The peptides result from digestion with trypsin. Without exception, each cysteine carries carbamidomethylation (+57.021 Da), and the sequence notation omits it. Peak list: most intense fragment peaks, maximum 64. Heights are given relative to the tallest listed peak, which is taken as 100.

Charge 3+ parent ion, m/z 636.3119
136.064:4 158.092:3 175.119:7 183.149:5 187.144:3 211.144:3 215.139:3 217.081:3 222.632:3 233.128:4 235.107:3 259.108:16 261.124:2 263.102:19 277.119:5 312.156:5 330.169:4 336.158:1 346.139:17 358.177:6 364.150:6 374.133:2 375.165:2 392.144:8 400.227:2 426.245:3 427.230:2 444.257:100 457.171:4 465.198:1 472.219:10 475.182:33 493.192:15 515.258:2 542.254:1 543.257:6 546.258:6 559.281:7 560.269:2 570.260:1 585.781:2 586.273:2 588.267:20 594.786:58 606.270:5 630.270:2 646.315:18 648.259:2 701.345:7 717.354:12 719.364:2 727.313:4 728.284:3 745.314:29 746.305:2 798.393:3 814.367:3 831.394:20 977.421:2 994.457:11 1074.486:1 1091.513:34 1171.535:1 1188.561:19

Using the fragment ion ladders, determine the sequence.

The precursor ion (m/z 636.3119, charge 3+) has a neutral mass of 1905.914 Da.

Stepping through the y ions from the C-terminus, beginning from water plus a proton (19.018):
y1 175.119: +156.101 = R
y? 444.257: +269.138 = a gap (residues unknown)
y? 559.281: +115.024 = D
y? 646.315: +87.034 = S
y? 717.354: +71.039 = A
y? 831.394: +114.040 = N
y? 994.457: +163.063 = Y
y? 1091.513: +97.056 = P
y? 1188.561: +97.048 = P
Step from the last y ion to MH+: 718.36 = a gap (residues unknown)

The b series is read from the N-terminus and starts from a proton (1.007):
b2 277.119: +276.112 = perhaps E + F (order unknown)
b3 392.144: +115.025 = D
b4 493.192: +101.048 = T
b5 606.270: +113.078 = L/I
b6 719.364: +113.094 = L/I

Together the steps give <276.112>DTLLPPYNASD<269.138>R, with each open stretch written as its mass. L = Leu or Ile.

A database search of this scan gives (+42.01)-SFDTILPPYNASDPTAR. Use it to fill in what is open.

Gap 276.112 -> (+42.01)-SF (276.111)
Gap 269.138 -> PTA (269.138)
Total: 1905.911 Da calculated, 1905.914 Da from the precursor.

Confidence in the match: 99%
Interpreted peaks: 158.092 [y1-NH3], 175.119 [y1], 183.149 [internal-LP-CO], 187.144 [internal-TI-CO], 211.144 [internal-LP], 215.139 [internal-TI], 217.081 [internal-DT], 222.632 [y4++], 233.128 [internal-PY-CO], 235.107 [internal-FD-CO], 259.108 [b2-H2O], 261.124 [internal-PY], 263.102 [internal-FD], 277.119 [b2], 312.156 [internal-DTI-H2O], 330.169 [internal-DTI], 358.177 [internal-PPY], 364.150 [a3], 374.133 [b3-H2O], 375.165 [internal-PYN], 392.144 [b3], 426.245 [y4-H2O], 427.230 [y4-NH3], 444.257 [y4], 465.198 [a4], 472.219 [internal-PPYN], 475.182 [b4-H2O], 493.192 [b4], 542.254 [y5-NH3], 543.257 [internal-PPYNA], 546.258 [y10++], 559.281 [y5], 585.781 [y11-H2O++], 586.273 [y11-NH3++], 588.267 [b5-H2O], 594.786 [y11++], 606.270 [b5], 646.315 [y6], 648.259 [internal-PYNASD], 701.345 [b6-H2O], 717.354 [y7], 719.364 [b6], 798.393 [b7-H2O], 814.367 [y8-NH3], 831.394 [y8], 977.421 [y9-NH3], 994.457 [y9], 1074.486 [y10-NH3], 1091.513 [y10], 1171.535 [y11-NH3], 1188.561 [y11]